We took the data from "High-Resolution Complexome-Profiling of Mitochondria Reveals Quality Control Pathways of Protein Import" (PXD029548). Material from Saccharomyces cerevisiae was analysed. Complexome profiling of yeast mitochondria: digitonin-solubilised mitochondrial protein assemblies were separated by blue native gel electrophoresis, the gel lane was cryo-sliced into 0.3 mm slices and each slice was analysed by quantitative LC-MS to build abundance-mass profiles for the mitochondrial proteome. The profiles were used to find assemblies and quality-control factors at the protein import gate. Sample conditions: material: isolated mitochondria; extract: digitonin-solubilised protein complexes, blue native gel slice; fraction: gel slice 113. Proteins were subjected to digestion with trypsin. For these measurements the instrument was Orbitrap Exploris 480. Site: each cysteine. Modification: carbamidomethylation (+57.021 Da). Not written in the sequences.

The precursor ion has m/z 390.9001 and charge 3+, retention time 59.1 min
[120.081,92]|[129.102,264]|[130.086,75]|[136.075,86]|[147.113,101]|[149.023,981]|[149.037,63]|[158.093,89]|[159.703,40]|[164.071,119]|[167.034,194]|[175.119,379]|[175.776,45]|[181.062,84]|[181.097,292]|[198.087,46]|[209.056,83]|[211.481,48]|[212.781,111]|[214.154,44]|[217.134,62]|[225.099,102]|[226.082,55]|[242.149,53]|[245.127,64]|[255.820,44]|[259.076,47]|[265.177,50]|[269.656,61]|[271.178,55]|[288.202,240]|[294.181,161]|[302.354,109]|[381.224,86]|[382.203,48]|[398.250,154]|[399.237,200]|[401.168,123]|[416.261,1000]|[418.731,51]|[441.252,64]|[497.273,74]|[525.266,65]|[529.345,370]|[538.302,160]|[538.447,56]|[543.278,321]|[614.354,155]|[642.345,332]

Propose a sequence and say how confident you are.
KIEGDVIQLR
Estimated confidence: 99%

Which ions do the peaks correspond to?
416.261 -> y3; 175.119 -> y1; 529.345 -> y4; 642.345 -> b6; 543.278 -> b5; 288.202 -> y2; 399.237 -> y3-17; 614.354 -> a6; 398.250 -> y3-18; 401.168 -> internal EGDV; 158.093 -> y1-17; 525.266 -> b5-18; 271.178 -> y2-17; 242.149 -> internal IQ; 265.177 -> y4^2; 214.154 -> internal IQ-28

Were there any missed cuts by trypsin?
Yes, 1: after K1.